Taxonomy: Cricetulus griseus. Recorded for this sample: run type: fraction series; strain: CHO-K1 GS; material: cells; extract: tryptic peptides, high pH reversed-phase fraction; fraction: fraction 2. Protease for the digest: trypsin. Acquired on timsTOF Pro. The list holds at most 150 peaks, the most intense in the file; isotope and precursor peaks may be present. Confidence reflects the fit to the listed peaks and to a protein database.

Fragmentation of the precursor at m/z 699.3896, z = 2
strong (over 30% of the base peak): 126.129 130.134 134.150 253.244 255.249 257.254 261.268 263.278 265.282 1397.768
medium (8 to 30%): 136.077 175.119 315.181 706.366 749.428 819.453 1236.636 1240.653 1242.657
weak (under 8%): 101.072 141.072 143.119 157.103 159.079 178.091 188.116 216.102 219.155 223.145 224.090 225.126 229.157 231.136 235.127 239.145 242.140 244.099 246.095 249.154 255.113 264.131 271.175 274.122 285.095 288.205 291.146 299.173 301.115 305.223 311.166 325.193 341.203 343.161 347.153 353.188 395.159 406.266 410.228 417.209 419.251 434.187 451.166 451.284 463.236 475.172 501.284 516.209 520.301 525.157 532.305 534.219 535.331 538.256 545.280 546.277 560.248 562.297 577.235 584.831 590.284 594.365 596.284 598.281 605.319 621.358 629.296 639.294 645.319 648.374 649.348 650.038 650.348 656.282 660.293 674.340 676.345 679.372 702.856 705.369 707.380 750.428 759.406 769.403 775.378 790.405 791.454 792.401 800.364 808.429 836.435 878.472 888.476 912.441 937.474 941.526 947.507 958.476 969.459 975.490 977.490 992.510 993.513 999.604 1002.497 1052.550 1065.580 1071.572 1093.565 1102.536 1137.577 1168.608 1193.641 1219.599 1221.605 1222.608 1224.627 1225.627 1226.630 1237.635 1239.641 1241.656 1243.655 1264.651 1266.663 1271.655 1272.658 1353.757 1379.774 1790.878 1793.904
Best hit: [TMTpro]-TNEGIQYLR
Reliability: 0.90
Modifications: a TMTpro tag on the N-terminus; Molecular formula: C55[13C]7H101N15[15N]2O19; Calculated mass: 1396.7635 Da; Matched intensity: 36%; Bond coverage: 8 of 8; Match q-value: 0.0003; Measured neutral mass: 1396.765 Da; Specificity: one end was not made by the enzyme
Annotated peaks: y1 (175.119), y2 (288.205), y6 (749.428), y7 (878.472), y8 (992.510), b1 (406.266), b2 (520.301), b3 (649.348), b4 (706.366), b5 (819.453), b6 (947.507), y2-NH3 (271.175), y4-NH3 (562.297), y8-NH3 (975.490), b7-NH3 (1093.565), a3 (621.358), a5 (791.454), p (1397.768), imm(Q) (101.072), imm(Y) (136.077), tag reporter (126.129), tag reporter (130.134), tag reporter (134.150), b3 13C (650.348), y6 13C (750.428), y8 13C (993.513)